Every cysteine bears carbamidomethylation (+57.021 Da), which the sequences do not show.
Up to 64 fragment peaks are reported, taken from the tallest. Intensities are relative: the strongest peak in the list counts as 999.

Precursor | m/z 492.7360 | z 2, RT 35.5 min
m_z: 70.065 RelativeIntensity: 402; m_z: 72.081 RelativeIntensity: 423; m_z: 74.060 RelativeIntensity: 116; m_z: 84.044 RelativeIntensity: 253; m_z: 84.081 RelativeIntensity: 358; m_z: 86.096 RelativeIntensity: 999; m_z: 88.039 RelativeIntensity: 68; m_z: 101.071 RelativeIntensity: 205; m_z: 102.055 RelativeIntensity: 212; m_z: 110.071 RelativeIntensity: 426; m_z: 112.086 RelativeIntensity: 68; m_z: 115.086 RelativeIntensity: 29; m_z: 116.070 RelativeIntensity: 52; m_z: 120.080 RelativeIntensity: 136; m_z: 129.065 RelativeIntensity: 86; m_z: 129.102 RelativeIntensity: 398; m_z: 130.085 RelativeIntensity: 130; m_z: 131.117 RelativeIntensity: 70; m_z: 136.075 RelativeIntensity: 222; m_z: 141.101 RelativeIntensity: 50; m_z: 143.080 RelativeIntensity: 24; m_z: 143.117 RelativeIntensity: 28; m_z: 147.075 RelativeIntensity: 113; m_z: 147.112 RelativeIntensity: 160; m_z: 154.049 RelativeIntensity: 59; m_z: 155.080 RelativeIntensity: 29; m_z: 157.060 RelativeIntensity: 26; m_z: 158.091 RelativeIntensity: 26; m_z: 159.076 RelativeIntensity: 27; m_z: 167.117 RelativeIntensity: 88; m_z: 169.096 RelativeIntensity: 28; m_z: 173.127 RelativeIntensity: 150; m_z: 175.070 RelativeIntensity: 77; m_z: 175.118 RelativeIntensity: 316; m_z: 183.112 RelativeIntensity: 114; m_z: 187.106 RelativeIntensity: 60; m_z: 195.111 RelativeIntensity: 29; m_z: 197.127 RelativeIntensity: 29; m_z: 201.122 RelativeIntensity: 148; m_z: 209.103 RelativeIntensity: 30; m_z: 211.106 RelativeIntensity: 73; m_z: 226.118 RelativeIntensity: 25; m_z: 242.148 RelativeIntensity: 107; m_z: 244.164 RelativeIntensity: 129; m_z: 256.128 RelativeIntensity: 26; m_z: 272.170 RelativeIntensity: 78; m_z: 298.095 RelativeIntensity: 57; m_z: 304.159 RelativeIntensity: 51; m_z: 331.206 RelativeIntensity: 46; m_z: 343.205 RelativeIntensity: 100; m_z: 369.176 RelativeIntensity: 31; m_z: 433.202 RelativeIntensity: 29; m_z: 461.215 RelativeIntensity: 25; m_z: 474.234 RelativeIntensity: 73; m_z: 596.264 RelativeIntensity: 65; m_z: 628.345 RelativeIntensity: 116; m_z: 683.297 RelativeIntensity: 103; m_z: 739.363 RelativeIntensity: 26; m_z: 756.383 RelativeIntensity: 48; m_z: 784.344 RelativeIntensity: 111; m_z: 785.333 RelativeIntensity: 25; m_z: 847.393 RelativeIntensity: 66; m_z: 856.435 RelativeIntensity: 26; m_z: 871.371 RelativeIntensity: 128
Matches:
1) ISTSYEER (confident)
Mods: none
Elemental formula: C41H65N11O17
Precursor mass error: +1.5 ppm
Backbone bonds with an ion: 7 of 7
From protein: WD repeat-containing protein 7 (Wdr7, Q920I9)
Species: Mus musculus
Measured neutral mass: 983.457 Da
Matched peaks:
- 74.060: imm(T)
- 84.044: imm(E-H2O)
- 86.096: imm(L/I)
- 102.055: imm(E)
- 112.086: imm(R-NH3)
- 136.075: imm(Y)
- 158.091: y1-NH3
- 173.127: a2
- 175.118: y1
- 183.112: b2-H2O
- 201.122: b2
- 304.159: y2
- 433.202: y3
- 596.264: y4
- 683.297: y5
- 784.344: y6
- 871.371: y7

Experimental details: The origin of the sample is Mus musculus. Sample details: treatment: proximity labeling with Lamp1 bait. Protein digestion was performed with trypsin. MS/MS on Q Exactive, fragmentation by HCD.